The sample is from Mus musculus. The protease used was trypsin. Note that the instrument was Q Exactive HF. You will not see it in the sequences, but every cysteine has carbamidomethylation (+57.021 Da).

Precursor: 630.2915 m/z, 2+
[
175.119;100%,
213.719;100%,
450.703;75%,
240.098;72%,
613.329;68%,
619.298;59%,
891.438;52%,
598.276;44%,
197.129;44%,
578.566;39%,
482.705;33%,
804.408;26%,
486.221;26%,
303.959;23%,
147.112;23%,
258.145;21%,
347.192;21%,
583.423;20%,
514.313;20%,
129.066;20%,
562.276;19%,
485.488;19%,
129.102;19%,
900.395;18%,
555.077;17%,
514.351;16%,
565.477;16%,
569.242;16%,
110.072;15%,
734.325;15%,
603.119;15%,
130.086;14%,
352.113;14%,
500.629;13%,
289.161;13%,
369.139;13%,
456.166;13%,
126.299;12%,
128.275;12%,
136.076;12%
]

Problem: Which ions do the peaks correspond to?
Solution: 147.112 = y1 | 347.192 = y3 | 804.408 = y7 | 891.438 = y8 | 240.098 = b2 | 369.139 = b3 | 456.166 = b4 | 129.102 = y1-H2O | 130.086 = y1-NH3 | 258.145 = y2-H2O | 352.113 = b3-NH3

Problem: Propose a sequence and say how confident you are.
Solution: (pyro)-QQESSEQLAEK
Probability: 99%

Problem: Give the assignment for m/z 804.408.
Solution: For m/z 804.408, the assignment is y7: the last 7 residues (SEQLAEK), charge 1+.

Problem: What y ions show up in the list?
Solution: y1, y3, y7 and y8.